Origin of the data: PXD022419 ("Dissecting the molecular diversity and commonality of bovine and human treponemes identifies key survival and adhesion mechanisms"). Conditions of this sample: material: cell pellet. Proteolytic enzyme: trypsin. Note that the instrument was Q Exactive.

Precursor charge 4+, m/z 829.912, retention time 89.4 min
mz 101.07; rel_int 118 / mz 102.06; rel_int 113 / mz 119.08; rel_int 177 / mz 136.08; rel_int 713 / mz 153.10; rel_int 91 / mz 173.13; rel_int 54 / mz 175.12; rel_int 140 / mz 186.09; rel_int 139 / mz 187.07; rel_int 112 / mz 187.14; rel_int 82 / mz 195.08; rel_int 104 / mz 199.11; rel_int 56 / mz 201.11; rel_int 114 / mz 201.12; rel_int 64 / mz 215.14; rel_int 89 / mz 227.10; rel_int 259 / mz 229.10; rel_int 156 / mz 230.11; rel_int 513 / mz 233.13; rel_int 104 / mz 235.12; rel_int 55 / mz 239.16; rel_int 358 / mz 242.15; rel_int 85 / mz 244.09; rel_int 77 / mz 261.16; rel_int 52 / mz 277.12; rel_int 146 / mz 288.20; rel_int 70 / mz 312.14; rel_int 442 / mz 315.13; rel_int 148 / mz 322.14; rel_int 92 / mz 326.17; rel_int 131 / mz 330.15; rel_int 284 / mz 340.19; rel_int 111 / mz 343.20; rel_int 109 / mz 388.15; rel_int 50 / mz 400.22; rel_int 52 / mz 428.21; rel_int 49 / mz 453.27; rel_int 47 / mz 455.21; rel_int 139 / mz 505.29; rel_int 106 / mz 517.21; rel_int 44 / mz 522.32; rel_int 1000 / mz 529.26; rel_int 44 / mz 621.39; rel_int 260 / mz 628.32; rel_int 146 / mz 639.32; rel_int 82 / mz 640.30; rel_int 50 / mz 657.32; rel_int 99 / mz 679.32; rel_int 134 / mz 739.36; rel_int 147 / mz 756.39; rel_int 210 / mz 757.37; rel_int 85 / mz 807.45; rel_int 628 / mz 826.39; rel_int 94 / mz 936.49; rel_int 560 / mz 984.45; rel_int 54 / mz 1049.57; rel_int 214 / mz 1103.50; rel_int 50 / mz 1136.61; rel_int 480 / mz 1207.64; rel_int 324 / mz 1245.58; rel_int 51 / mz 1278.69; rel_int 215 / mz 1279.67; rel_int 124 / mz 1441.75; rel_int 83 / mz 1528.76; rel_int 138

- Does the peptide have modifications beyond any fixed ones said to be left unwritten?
  None to report.

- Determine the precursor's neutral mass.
  Evaluating 4 × (m/z − 1.00728) gives 3315.619 Da.

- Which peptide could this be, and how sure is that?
  TQLQDAVPMTLGQEFESYAASLEGEVPHIR
Conf.: almost certain, 99%

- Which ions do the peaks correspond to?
  y4 (522.32) | immonium Y (136.08) | y7 (807.45) | y8 (936.49) | b2 (230.11) | y10 (1136.61) | int PMT-H2O (312.14) | y11 (1207.64) | int PMT (330.15) | y5 (621.39) | y12 (1278.69) | y9 (1049.57) | b7 (756.39) | int PM (229.10) | int QDA (315.13) | b7-NH3 (739.36) | int EF (277.12) | y1 (175.12) | int GQ (186.09) | b3-NH3 (326.17) | immonium Q (101.07) | int PM-CO (201.11) | immonium E (102.06) | int DA (187.07) | b3 (343.20) | y4-NH3 (505.29) | b6 (657.32) | int SYA (322.14) | int TL (215.14) | int QL (242.15) | y13 (1441.75) | int TL-CO (187.14) | b6-H2O (639.32) | int QD (244.09) | y2 (288.20) | int SL (201.12) | int PH (235.12) | int SL-CO (173.13) | int TLGQ (400.22) | int LQDA (428.21)

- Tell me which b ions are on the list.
  b2, b3, b6 and b7.

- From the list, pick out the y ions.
  y1, y2, y4, y5, y7, y8, y9, y10, y11, y12 and y13.

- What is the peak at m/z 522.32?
  The ion observed at m/z 522.32 is y4. It represents the last 4 residues (PHIR), charge 1+.